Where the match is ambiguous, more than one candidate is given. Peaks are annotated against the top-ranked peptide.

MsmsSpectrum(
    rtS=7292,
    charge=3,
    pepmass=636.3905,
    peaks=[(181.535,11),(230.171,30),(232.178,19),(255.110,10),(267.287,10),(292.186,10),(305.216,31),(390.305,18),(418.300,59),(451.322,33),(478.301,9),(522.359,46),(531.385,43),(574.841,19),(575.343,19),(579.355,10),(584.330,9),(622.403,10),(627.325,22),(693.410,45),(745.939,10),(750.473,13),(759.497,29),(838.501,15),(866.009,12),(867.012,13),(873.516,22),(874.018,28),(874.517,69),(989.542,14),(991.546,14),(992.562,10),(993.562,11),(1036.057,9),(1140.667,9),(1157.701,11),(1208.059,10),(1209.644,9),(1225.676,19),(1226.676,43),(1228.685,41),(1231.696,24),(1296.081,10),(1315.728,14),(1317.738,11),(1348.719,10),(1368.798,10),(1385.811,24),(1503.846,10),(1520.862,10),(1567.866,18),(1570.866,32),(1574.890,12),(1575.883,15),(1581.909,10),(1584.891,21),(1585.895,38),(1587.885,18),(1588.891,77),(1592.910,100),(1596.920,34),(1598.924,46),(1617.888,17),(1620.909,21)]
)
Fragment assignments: 451.32 -> y1 +K[TMTpro]; 522.36 -> y2 +A; 750.47 -> y4 +ID; 574.84 -> y8²⁺; 418.30 -> b1 +[TMTpro]-L; 531.39 -> b2 +L; 759.50 -> b4 +LD; 1157.70 -> b8; 579.36 -> b8²⁺; 1385.81 -> b10 +ID; 693.41 -> b10²⁺; 478.30 -> b6-NH3²⁺; 1140.67 -> b8-NH3; 1368.80 -> b10-NH3; 390.31 -> a1; 305.22 -> cleaved tag; 575.34 -> y8²⁺ M+1
ID: [TMTpro]-LLLDRGGQIDAK[TMTpro] - 0.99
PTMs: a TMTpro tag on the N-terminus and a TMTpro tag on K12
Precursor error: -0.0 ppm
Explained intensity: 29%
From protein: Ankyrin-2 (Ank2, Q8C8R3)
Residues: 284-295
Residues the ladder does not order: L3-D4, R5-Q8, I9-D10

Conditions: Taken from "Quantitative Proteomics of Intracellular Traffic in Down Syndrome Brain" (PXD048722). Derived from Mus musculus. Recorded for this sample: strain: Ts65Dn x B6C3F1 offspring; material: cerebral cortex synaptic fraction; extract: Triton-insoluble synaptic fraction. The protein sample was treated with trypsin for digestion. Mass spectrometer: Orbitrap Fusion.